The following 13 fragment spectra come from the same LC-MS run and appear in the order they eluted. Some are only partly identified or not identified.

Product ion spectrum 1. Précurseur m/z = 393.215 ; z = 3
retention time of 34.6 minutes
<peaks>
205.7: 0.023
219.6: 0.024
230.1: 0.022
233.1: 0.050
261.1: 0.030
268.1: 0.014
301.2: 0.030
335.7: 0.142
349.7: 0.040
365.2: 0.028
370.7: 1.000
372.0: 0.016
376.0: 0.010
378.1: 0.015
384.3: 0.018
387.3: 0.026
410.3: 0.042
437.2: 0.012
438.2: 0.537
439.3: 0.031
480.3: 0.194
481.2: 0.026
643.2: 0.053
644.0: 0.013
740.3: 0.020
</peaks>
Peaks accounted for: 219.6 b2(2+); 301.2 b1; 349.7 b4(2+); 370.7 y6(2+); 387.3 p-H2O(3+); 410.3 a2; 438.2 b2; 480.3 y4; 481.2 y4 M+1; 643.2 y5; 644.0 y5 M+1; 740.3 y6
Shortlist:
1) (tmt)-AHPYGFTR, probability 0.99

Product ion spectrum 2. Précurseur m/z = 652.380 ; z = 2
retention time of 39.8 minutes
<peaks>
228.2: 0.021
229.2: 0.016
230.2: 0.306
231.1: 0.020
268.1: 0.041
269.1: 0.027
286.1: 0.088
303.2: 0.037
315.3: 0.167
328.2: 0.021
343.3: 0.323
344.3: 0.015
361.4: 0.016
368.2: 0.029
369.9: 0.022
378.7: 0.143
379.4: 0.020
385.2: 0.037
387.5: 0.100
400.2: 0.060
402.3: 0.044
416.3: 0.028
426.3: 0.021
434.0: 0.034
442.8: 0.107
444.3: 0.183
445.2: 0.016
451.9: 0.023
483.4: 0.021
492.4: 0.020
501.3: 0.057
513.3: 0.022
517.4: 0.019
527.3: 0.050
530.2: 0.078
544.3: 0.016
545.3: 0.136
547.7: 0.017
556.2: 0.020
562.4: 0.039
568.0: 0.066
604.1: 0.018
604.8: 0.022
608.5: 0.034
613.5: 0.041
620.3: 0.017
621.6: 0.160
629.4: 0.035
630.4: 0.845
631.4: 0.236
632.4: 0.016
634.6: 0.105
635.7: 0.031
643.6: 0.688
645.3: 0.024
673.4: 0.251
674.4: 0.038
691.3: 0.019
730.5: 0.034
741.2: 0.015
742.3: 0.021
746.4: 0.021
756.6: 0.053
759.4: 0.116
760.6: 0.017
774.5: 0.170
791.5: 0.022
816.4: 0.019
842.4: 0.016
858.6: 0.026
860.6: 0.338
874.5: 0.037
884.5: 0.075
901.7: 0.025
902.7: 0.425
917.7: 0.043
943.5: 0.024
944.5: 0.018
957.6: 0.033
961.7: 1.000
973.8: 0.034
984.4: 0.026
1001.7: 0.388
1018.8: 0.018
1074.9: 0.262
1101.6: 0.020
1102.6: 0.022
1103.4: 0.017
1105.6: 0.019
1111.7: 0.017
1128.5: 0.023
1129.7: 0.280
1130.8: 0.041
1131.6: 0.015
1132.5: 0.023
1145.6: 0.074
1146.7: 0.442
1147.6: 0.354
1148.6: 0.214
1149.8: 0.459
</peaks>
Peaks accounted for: 286.1 y2-NH3; 303.2 y2; 315.3 a1; 343.3 b1; 385.2 y3-NH3; 402.3 y3; 416.3 a2; 426.3 b2-H2O; 444.3 b2; 445.2 b2 M+1; 513.3 y4-NH3; 527.3 b3-H2O; 530.2 y4; 545.3 b3; 643.6 p-H2O(2+); 673.4 b4; 674.4 b4 M+1; 742.3 y6-NH3; 759.4 y6; 774.5 b5; 860.6 y7; 884.5 b6-H2O; 902.7 b6; 943.5 y8-H2O; 961.7 y8; 1001.7 b7; 1129.7 b8; 1130.8 b8 M+1
Shortlist:
1) (tmt)-LTTQTQVQR, probability 0.99

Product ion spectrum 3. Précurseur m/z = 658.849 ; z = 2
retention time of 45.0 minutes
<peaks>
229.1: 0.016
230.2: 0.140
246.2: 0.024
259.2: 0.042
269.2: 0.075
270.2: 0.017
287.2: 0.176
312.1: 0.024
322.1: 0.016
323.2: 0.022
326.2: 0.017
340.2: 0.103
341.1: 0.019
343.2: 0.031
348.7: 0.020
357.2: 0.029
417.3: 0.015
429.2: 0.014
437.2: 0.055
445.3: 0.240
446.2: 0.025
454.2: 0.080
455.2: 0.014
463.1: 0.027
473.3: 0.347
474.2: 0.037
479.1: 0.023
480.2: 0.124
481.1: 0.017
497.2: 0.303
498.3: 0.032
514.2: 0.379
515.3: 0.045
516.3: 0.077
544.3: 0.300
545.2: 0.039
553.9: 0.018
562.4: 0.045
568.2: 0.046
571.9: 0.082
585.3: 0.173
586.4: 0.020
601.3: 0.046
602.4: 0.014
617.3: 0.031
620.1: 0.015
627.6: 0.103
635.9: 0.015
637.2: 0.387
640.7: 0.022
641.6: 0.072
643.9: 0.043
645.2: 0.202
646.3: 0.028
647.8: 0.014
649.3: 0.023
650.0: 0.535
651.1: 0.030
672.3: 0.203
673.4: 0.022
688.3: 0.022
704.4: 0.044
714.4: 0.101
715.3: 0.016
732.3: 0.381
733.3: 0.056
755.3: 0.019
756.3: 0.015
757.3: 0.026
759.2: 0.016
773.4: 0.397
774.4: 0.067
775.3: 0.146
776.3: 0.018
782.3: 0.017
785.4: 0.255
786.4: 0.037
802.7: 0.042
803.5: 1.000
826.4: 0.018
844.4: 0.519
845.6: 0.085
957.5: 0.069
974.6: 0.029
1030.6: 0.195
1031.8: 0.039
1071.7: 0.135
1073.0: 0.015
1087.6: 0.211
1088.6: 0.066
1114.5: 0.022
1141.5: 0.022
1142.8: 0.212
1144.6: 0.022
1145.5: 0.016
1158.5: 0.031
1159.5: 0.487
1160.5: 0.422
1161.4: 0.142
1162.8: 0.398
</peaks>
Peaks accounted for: 246.2 y2; 259.2 a1; 287.2 b1; 343.2 y3-NH3; 445.3 a2; 473.3 b2; 474.2 b2 M+1; 497.2 y5-NH3; 498.3 y5-NH3 M+1; 514.2 y5; 515.3 y5 M+1; 516.3 a3; 544.3 b3; 545.2 b3 M+1; 568.2 y6-NH3; 585.3 y6; 586.4 y6 M+1; 617.3 a4; 645.2 b4; 646.3 b4 M+1; 650.0 p-H2O(2+); 672.3 y7; 673.4 y7 M+1; 704.4 a5; 714.4 b5-H2O; 715.3 b5-H2O M+1; 732.3 b5; 733.3 b5 M+1; 773.4 y8; 774.4 y8 M+1; 785.4 b6-H2O; 786.4 b6-H2O M+1; 803.5 b6; 844.4 y9; 845.6 y9 M+1; 957.5 b8; 1030.6 y10; 1031.8 y10 M+1; 1071.7 b9; 1114.5 a10
Shortlist:
1) (tmt)-GWATSAPGNAR, probability 0.99

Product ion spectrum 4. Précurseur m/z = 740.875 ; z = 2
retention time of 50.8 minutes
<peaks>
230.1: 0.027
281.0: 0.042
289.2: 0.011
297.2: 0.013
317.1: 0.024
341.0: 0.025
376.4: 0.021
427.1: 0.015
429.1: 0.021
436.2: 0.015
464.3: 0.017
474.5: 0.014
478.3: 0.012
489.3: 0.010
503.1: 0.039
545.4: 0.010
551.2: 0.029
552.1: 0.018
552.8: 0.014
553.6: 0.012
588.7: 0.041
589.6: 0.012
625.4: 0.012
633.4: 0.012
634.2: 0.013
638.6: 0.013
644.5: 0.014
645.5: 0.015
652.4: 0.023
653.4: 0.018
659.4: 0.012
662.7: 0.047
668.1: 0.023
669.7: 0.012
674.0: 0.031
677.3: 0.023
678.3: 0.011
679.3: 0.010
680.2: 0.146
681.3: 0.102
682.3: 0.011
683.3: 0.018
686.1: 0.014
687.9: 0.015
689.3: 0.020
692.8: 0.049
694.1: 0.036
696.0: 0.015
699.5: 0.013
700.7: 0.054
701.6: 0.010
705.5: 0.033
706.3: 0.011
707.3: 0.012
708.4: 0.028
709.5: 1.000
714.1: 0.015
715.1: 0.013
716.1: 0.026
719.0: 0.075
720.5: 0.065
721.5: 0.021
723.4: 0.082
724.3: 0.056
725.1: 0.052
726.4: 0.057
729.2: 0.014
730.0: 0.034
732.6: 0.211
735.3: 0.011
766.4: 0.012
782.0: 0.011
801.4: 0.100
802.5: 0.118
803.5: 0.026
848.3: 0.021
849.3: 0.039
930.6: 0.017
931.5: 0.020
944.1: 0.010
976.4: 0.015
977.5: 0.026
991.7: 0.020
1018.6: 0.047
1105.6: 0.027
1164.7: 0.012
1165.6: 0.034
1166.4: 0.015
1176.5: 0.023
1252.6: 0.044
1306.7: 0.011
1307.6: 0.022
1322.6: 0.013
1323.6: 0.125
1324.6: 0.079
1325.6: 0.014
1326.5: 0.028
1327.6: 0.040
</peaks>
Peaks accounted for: 551.2 b3; 652.4 a4; 680.2 b4; 801.4 y7; 848.3 b6
Shortlist:
1) (tmt)-SFSEPAQQAMR, probability 0.70

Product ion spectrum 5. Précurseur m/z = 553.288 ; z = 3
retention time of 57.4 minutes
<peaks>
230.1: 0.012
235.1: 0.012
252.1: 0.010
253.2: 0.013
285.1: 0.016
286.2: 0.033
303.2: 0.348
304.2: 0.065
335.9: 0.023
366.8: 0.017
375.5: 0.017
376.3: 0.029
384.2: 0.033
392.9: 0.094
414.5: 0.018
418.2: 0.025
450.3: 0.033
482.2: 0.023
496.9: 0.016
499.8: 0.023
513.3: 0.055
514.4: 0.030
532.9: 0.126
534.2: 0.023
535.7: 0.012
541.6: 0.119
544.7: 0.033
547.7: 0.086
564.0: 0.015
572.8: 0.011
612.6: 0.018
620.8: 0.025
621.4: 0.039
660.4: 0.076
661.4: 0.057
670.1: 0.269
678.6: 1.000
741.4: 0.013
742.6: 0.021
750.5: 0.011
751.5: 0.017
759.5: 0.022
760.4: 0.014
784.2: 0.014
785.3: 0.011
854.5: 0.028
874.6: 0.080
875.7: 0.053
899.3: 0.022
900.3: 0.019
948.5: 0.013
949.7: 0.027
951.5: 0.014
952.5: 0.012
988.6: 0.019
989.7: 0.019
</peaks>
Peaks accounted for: 286.2 y2-NH3; 303.2 y2; 392.9 y6(2+); 418.2 y3; 450.3 y7(2+); 499.8 y8(2+); 513.3 b3; 547.7 p-H2O(3+); 620.8 b9(2+); 660.4 b4; 678.6 b10(2+); 759.5 b5; 760.4 b5 M+1; 874.6 b6; 875.7 b6 M+1; 899.3 y7
Shortlist:
1) (tmt)-ALVFVDNHDN(deam)QR, probability 0.99

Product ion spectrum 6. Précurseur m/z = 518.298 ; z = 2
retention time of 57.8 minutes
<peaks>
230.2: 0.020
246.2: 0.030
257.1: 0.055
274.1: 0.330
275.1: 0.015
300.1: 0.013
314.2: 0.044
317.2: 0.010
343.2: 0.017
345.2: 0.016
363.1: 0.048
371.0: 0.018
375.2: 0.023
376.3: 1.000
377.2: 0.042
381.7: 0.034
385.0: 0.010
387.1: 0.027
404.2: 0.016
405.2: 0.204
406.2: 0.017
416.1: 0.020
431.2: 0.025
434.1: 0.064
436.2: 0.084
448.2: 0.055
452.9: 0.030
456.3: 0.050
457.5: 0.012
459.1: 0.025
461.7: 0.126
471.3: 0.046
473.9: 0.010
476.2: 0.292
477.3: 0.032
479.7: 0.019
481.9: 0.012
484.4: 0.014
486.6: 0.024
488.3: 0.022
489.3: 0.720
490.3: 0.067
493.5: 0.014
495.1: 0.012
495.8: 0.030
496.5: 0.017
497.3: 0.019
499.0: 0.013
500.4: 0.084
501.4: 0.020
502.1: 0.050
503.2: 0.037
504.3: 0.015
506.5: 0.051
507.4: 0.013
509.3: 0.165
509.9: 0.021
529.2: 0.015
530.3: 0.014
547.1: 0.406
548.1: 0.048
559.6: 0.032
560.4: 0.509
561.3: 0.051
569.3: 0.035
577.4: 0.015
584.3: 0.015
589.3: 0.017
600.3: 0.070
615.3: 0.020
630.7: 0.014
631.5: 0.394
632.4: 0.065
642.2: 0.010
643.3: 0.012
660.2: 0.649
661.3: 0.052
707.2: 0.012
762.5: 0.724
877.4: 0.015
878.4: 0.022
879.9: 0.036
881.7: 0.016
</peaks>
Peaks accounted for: 274.1 b2; 376.3 y1; 387.1 b3-H2O; 405.2 b3; 406.2 b3 M+1; 448.2 a4; 461.7 y6(2+); 471.3 y2-H2O; 476.2 b4; 477.3 b4 M+1; 489.3 y2; 490.3 y2 M+1; 509.3 p-H2O(2+); 547.1 b5; 548.1 b5 M+1; 560.4 y3; 561.3 y3 M+1; 631.5 y4; 632.4 y4 M+1; 660.2 b6; 661.3 b6 M+1; 762.5 y5
Shortlist:
1) LC(cam)MAALK(tmt), probability 0.99

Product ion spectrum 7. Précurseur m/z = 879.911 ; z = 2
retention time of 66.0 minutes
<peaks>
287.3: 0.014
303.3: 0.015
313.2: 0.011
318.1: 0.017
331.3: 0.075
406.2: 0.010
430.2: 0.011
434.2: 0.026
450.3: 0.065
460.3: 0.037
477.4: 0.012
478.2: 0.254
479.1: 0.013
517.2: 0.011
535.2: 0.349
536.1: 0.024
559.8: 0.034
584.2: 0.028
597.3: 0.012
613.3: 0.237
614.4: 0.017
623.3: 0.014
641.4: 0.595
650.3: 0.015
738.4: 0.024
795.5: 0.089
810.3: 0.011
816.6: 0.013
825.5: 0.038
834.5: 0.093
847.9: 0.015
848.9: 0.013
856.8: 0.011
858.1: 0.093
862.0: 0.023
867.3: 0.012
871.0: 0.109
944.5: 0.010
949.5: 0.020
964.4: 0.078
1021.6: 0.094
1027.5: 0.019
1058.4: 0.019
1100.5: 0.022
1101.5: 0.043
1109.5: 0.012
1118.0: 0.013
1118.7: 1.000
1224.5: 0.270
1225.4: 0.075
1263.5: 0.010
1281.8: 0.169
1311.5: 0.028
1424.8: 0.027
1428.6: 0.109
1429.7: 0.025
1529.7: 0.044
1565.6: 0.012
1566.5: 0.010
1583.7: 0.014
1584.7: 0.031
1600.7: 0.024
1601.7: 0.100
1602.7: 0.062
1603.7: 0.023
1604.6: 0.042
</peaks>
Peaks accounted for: 331.3 b1; 434.2 y7(2+); 450.3 a2; 460.3 b2-H2O; 478.2 b2; 479.1 b2 M+1; 535.2 y4; 536.1 y4 M+1; 559.8 y10(2+); 613.3 a3; 641.4 b3; 738.4 b4; 795.5 b5; 871.0 p-H2O(2+); 964.4 y8; 1021.6 y9; 1100.5 y10-H2O; 1101.5 y10-NH3; 1118.7 y10; 1224.5 b9; 1225.4 b9 M+1; 1281.8 y11; 1311.5 b10; 1424.8 b11; 1428.6 y12; 1429.7 y12 M+1; 1584.7 b12
Shortlist:
1) (tmt)-TFYPGPGC(cam)DSLC(cam)R, probability 0.99

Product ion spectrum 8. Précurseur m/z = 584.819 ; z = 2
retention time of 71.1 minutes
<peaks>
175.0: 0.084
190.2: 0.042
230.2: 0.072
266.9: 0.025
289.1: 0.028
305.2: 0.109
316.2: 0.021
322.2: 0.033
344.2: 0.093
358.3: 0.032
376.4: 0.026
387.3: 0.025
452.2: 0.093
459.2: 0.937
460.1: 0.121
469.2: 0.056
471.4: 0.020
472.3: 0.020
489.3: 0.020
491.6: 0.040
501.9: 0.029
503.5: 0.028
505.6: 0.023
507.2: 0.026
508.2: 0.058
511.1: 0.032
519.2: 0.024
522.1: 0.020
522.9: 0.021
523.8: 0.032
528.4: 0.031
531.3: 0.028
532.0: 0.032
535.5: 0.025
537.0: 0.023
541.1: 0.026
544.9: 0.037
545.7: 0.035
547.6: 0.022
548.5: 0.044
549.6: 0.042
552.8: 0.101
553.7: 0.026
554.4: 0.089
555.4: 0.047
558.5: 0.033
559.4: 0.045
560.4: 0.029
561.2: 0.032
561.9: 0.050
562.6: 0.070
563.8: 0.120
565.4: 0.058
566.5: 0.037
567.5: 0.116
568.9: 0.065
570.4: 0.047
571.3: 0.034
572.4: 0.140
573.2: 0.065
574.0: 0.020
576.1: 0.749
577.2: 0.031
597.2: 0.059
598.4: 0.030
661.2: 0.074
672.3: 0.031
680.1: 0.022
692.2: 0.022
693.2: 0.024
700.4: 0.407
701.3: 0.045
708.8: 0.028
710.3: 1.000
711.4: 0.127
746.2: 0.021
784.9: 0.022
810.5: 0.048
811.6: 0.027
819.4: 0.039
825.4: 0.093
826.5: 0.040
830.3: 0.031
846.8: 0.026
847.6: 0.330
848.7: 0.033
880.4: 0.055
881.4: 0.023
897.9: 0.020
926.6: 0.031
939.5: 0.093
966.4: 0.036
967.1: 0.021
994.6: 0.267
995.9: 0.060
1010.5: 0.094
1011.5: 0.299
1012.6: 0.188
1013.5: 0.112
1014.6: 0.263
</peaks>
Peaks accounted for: 175.0 y1; 305.2 y2-NH3; 316.2 a1; 322.2 y2; 344.2 b1; 452.2 y3-NH3; 459.2 b2; 460.1 b2 M+1; 469.2 y3; 554.4 b3-H2O; 572.4 b3; 573.2 b3 M+1; 576.1 p-H2O(2+); 597.2 y4; 700.4 b4; 701.3 b4 M+1; 710.3 y5; 711.4 y5 M+1; 825.4 y6; 826.5 y6 M+1; 847.6 b5; 848.7 b5 M+1; 994.6 b6
Shortlist:
1) (tmt)-NDLQFFR, probability 0.99

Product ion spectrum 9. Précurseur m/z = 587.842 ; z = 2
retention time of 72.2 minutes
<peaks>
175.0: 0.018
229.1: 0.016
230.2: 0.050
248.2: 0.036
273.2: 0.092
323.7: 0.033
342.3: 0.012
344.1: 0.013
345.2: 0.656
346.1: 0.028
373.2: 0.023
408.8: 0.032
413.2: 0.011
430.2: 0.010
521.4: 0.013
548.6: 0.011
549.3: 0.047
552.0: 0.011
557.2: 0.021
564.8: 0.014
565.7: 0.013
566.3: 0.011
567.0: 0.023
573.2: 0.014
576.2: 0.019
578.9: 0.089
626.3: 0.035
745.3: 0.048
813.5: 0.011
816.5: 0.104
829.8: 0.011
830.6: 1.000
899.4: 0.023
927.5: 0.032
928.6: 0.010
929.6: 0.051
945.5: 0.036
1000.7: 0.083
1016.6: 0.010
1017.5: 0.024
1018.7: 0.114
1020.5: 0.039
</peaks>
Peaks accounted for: 345.2 b1; 549.3 b3; 578.9 p-H2O(2+); 626.3 y6; 745.3 b5; 816.5 b6; 830.6 y8; 929.6 b7; 1000.7 b8
Shortlist:
1) (tmt)-N(deam)GFPVALAR, probability 0.99

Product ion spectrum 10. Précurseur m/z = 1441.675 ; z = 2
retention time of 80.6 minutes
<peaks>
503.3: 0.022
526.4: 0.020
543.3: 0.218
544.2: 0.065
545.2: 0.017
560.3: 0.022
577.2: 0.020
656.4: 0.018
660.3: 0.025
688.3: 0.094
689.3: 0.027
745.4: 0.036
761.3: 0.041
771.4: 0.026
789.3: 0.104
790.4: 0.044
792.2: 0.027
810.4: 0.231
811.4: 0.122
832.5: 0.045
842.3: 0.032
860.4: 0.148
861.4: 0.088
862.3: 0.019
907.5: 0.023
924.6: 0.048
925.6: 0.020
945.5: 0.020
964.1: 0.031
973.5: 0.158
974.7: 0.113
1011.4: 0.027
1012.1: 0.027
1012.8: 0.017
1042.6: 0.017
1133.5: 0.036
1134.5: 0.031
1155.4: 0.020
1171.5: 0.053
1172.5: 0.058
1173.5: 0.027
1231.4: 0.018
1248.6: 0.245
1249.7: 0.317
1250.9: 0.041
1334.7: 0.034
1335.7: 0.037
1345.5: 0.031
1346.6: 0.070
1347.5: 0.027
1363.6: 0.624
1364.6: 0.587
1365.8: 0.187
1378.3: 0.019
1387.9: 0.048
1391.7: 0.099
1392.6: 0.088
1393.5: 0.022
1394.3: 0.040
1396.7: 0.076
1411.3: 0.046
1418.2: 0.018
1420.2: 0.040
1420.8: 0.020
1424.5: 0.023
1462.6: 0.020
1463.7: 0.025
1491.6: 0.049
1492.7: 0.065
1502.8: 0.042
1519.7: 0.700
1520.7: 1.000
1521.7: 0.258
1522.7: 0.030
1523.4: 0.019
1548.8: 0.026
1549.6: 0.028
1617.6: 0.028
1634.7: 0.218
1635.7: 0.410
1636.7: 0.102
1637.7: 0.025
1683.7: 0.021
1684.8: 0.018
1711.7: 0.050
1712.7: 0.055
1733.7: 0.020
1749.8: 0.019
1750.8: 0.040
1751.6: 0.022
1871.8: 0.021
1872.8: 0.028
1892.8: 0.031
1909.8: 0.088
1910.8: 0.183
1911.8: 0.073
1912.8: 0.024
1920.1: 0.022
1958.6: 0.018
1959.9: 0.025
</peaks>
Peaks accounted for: 503.3 b2; 543.3 y5; 544.2 y5 M+1; 560.3 b3; 656.4 y6; 660.3 a4; 688.3 b4; 689.3 b4 M+1; 761.3 a5; 771.4 b5-H2O; 789.3 b5; 790.4 b5 M+1; 810.4 y8; 811.4 y8 M+1; 832.5 a6; 860.4 b6; 861.4 b6 M+1; 907.5 y9-NH3; 924.6 y9; 925.6 y9 M+1; 945.5 a7; 973.5 b7; 974.7 b7 M+1; 1011.4 y10; 1133.5 b8; 1134.5 b8 M+1; 1171.5 y11; 1248.6 b9; 1334.7 y12; 1335.7 a10; 1345.5 b10-H2O; 1346.6 b10-NH3; 1347.5 b10-NH3 M+1; 1363.6 b10; 1364.6 b10 M+1; 1391.7 y13; 1462.6 y14; 1491.6 b12; 1502.8 y15-NH3; 1519.7 y15; 1520.7 a13; 1548.8 b13; 1549.6 b13 M+1; 1634.7 y16; 1711.7 b14; 1712.7 b14 M+1; 1749.8 y17; 1871.8 b15; 1872.8 b15 M+1; 1892.8 y18-NH3; 1909.8 y18
Shortlist:
1) (tmt)-WSGQTAIC(cam)DN(deam)GAGYC(cam)SNPGIPIGTR, probability 0.99

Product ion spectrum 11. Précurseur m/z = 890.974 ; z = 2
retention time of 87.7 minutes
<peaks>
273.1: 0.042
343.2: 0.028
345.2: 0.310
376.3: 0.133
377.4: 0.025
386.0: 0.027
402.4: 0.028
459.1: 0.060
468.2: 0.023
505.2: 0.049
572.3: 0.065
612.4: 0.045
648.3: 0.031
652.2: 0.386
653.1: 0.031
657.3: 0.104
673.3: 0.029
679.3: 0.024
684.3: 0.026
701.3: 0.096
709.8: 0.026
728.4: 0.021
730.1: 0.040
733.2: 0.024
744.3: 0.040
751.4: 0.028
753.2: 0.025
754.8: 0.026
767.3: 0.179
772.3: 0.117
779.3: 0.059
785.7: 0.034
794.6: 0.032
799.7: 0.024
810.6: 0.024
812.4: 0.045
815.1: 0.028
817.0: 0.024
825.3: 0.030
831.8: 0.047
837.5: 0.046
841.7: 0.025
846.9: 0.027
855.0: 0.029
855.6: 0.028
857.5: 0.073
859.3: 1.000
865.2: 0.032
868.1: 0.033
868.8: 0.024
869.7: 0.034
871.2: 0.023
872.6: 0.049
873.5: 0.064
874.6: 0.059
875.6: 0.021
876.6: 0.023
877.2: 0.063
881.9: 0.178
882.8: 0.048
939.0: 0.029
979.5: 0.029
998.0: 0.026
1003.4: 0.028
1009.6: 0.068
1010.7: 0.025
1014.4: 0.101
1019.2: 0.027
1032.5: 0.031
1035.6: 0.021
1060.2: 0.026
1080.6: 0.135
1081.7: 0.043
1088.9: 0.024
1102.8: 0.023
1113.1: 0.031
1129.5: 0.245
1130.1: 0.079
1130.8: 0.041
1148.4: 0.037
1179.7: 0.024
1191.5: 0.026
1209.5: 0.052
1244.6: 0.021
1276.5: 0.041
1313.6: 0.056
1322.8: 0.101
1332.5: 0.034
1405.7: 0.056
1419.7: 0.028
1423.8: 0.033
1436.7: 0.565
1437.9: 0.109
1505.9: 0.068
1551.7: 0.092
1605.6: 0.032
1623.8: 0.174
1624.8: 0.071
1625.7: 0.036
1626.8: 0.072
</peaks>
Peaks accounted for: 345.2 b1; 376.3 y1; 377.4 y1 M+1; 459.1 b2; 572.3 b3; 652.2 y3; 653.1 y3 M+1; 673.3 a4; 684.3 b4-NH3; 701.3 b4; 767.3 y4; 772.3 b5; 857.5 a6; 881.9 p-H2O(2+); 1009.6 y6; 1010.7 y6 M+1; 1014.4 b7; 1080.6 y7; 1081.7 y7 M+1; 1129.5 b8; 1191.5 y8-H2O; 1276.5 b9; 1322.8 y9; 1405.7 b10; 1419.7 y10-NH3; 1436.7 y10; 1437.9 y10 M+1
Shortlist:
1) (tmt)-N(deam)NLEALEDFEK(tmt), probability 0.85
2) (tmt)-NN(deam)LEALEDFEK(tmt), probability 0.10
The fragments leave the site open.

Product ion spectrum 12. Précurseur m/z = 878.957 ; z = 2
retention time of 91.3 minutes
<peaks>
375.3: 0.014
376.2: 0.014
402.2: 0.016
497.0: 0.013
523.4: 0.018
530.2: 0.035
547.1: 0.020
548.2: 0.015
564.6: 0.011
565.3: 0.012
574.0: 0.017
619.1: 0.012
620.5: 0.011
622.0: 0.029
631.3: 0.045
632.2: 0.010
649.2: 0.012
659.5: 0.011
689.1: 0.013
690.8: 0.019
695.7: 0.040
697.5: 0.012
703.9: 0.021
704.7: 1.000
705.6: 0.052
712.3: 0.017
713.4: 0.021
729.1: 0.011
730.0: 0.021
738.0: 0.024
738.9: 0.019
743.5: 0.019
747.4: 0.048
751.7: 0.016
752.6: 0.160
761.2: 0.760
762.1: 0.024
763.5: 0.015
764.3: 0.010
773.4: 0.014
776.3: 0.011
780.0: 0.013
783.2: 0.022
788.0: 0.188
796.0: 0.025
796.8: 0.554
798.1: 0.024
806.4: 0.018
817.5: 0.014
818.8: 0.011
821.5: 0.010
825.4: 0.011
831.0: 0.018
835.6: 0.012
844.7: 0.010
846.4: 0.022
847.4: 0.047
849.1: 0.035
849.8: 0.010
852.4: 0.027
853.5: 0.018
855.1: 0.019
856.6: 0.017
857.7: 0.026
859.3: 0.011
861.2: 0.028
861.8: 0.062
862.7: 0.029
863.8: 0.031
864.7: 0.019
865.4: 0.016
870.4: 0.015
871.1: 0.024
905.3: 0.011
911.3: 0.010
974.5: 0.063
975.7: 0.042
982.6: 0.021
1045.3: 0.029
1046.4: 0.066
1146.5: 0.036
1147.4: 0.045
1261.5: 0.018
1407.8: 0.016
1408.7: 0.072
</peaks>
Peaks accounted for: 530.2 b3; 631.3 b4; 632.2 b4 M+1; 747.4 a6; 783.2 y7; 846.4 b7; 974.5 b8; 982.6 y9; 1045.3 b9; 1146.5 b10; 1408.7 y14-H2O
Shortlist:
1) (tmt)-TAQTGSAQATNFIAF, probability 0.90

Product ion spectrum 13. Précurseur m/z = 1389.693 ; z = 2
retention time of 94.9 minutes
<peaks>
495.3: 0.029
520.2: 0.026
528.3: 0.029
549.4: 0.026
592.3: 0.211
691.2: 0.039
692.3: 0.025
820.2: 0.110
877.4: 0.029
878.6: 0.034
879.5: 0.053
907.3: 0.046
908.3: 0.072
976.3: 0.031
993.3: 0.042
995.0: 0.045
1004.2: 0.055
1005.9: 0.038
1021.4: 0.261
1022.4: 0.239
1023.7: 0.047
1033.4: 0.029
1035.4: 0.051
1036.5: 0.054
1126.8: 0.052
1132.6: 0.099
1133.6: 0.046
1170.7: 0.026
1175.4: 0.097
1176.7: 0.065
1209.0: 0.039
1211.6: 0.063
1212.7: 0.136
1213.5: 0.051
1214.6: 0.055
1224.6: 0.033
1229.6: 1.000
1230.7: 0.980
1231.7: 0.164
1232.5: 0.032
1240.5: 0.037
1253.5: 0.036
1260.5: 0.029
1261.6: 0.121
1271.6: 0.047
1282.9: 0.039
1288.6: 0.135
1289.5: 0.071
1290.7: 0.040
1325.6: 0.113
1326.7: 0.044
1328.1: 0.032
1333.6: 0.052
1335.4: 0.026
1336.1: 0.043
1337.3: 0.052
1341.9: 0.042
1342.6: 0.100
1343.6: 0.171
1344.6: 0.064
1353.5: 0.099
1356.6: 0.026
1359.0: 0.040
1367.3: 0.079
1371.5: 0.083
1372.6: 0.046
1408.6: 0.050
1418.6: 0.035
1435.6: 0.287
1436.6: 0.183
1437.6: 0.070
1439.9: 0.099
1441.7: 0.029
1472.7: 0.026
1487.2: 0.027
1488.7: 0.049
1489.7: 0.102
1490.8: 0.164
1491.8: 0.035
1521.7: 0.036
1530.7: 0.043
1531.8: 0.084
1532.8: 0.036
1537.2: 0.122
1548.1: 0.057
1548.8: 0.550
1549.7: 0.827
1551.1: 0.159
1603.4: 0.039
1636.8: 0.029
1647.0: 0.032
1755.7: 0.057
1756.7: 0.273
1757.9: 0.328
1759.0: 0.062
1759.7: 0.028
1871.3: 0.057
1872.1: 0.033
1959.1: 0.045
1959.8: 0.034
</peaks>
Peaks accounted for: 549.4 y4; 592.3 b3; 691.2 b4; 820.2 b5; 877.4 y7; 907.3 b6; 1021.4 b7; 1035.4 y9; 1132.6 y10; 1133.6 y10 M+1; 1175.4 b9; 1211.6 y11-H2O; 1212.7 y11-NH3; 1213.5 y11-NH3 M+1; 1229.6 y11; 1260.5 a10; 1271.6 b10-NH3; 1288.6 b10; 1289.5 b10 M+1; 1325.6 y12-NH3; 1326.7 y12-NH3 M+1; 1342.6 y12; 1418.6 b11-NH3; 1435.6 b11; 1436.6 b11 M+1; 1472.7 y13-NH3; 1489.7 y13; 1530.7 b12-H2O; 1531.8 b12-NH3; 1532.8 b12-NH3 M+1; 1548.8 b12; 1756.7 y16; 1757.9 y16 M+1
Shortlist:
1) (tmt)-SC(cam)DVESNPGIFLPPGTQAEFNLR as its M+1 isotope, probability 0.60
2) (tmt)-SC(cam)DVESNPGIFLPPGTQ(deam)AEFNLR, probability 0.25
3) (tmt)-SC(cam)DVESNPGIFLPPGTQAEFN(deam)LR, probability 0.05
A deamidated peptide is hard to tell from a heavier isotope of the unmodified one.

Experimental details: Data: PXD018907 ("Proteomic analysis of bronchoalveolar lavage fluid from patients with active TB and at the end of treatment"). This one is from Homo sapiens. Sample conditions: material: bronchoalveolar lavage fluid supernatant; mixed groups: active TB pretreatment and end of treatment in one TMT set; extract: albumin and IgG depleted, C18 StageTip fractionated peptides; fraction: fraction 4. Enzymatic digestion was performed using trypsin. The peptide ions were fragmented by CID; the mass spectrometer was Orbitrap Fusion Lumos. Fragment masses are of low resolution, good to about 0.5 m/z.